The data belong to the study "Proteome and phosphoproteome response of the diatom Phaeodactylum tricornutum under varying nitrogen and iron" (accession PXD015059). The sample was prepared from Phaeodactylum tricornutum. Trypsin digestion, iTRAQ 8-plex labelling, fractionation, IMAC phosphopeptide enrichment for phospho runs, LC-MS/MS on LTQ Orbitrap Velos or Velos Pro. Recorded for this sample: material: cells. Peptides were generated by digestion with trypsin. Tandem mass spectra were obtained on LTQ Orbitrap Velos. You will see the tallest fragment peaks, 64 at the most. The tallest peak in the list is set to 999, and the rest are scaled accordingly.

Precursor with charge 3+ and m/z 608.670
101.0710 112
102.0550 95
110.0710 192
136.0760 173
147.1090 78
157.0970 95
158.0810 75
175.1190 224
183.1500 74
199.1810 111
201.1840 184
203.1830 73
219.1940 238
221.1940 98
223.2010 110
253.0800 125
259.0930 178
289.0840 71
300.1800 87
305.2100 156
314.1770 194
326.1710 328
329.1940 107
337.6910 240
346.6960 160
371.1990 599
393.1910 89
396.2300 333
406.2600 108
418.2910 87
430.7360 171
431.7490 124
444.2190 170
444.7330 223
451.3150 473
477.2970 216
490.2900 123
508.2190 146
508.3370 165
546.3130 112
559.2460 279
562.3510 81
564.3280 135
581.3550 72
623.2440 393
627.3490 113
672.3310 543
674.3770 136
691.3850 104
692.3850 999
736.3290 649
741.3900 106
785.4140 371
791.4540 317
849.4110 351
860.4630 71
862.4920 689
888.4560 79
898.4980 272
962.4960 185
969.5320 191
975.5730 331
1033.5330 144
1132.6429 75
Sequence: (+304.21)-TASQVALILDDM(+15.99)AR (almost certain, 99%)
Theoretical neutral mass: 1822.9766 Da
Share of listed intensity explained: 55%
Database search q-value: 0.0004
Protein: Uncharacterized protein (PTTT1_LOCUS37532, A0A8J9T922)
Location: 94-107
Organism: Phaeodactylum tricornutum
Observed mass: 1822.988 Da
Order not shown by the fragments: M12-A13
Peak assignments: {"101.07": "immonium Q", "175.12": "y_1", "305.21": "tag ion", "329.19": "y_3-CH4SO", "393.19": "y_3", "406.26": "b_1", "444.22": "y_4-CH4SO", "477.30": "b_2", "508.22": "y_4", "546.31": "b_3-H2O", "559.25": "y_5-CH4SO", "564.33": "b_3", "623.24": "y_5", "672.33": "y_6-CH4SO", "674.38": "b_4-H2O", "692.39": "b_4", "736.33": "y_6", "785.41": "y_7-CH4SO", "791.45": "b_5", "849.41": "y_7", "862.49": "b_6", "898.50": "y_8-CH4SO", "962.50": "y_8", "969.53": "y_9-CH4SO", "975.57": "b_7", "1033.53": "y_9"}